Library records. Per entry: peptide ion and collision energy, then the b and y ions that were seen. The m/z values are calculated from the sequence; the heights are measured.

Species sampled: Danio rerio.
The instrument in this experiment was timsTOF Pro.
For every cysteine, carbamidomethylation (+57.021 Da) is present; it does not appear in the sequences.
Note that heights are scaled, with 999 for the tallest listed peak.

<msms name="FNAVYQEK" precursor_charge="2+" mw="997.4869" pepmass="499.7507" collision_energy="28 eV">
<mzs>262.119 276.155 333.156 404.214 567.277 595.287 666.346 737.383 851.426</mzs>
<intensities>310 175 233 102 999 145 369 500 242</intensities>
<ion>"b2" "y2" "b3" "y3" "y4" "b5" "y5" "y6" "y7"</ion>
</msms>

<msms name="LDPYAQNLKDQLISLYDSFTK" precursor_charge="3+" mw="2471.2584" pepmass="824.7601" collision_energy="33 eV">
<mzs>229.118 248.160 326.171 395.229 437.221 480.737 482.261 489.234 537.279 560.271 579.793 597.288 643.822 688.330 700.364 756.906 760.351 779.412 800.422 802.373 835.954 873.435 892.975 938.496 957.004 960.467 992.523 996.010 1073.551 1074.055 1122.581 1158.579 1180.094 1286.638 1557.816</mzs>
<intensities>349 745 745 729 555 412 444 872 951 999 698 777 650 729 936 650 587 412 840 317 777 919 619 476 919 396 682 761 190 745 206 904 412 285 682</intensities>
<ion>"b2" "y2" "b3" "y3" "y7 2+" "y8 2+" "y4" "b4" "y9 2+" "b5" "b10 2+" "y5" "b11 2+" "b6" "b12 2+" "b13 2+" "y6" "y13 2+" "b14 2+" "b7" "y14 2+" "y7" "y15 2+" "b16 2+" "y16 2+" "y8" "y17 2+" "b17 2+" "y9" "y18 2+" "y19 2+" "b10" "y20 2+" "b11" "y13"</ion>
</msms>

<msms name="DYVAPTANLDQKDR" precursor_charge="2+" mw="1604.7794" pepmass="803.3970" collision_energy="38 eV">
<mzs>279.098 290.146 378.166 418.241 449.203 546.256 546.299 647.304 661.326 718.341 774.410 832.384 888.453 945.468 959.490 1060.495 1060.538 1157.591 1228.628</mzs>
<intensities>904 311 675 147 999 156 411 138 428 104 43 104 160 216 186 39 39 523 234</intensities>
<ion>"b2" "y2" "b3" "y3" "b4" "b5" "y4" "b6" "y5" "b7" "y6" "b8" "y7" "b9" "y8" "b10" "y9" "y10" "y11"</ion>
</msms>

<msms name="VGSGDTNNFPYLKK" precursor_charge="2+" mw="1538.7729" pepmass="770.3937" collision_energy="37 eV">
<mzs>275.208 388.292 416.178 551.355 631.268 648.408 745.311 795.476 892.380 909.519 1023.562 1124.610 1152.496 1296.658</mzs>
<intensities>999 283 554 405 688 810 864 351 756 594 122 283 526 122</intensities>
<ion>"y2" "y3" "b5" "y4" "b7" "y5" "b8" "y6" "b9" "y7" "y8" "y9" "b11" "y11"</ion>
</msms>

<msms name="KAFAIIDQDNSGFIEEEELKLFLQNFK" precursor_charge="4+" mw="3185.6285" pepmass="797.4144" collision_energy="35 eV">
<mzs>347.208 408.224 418.245 444.253 531.329 536.283 602.304 640.374 644.413 649.367 704.895 759.440 796.435 825.412 833.938 887.499 890.480 909.519 964.014 992.525 1002.525 1036.041 1037.614 1150.576 1269.642 1407.690</mzs>
<intensities>341 256 463 378 366 134 451 999 548 219 378 816 792 524 110 390 609 560 779 110 122 634 256 536 366 219</intensities>
<ion>"b3" "y3" "b4" "b8 2+" "b5" "y4" "b11 2+" "y10 2+" "b6" "y5" "y11 2+" "b7" "y6" "b15 2+" "y13 2+" "b8" "y14 2+" "y7" "y15 2+" "y16 2+" "b9" "y17 2+" "y8" "y19 2+" "b22 2+" "b13"</ion>
</msms>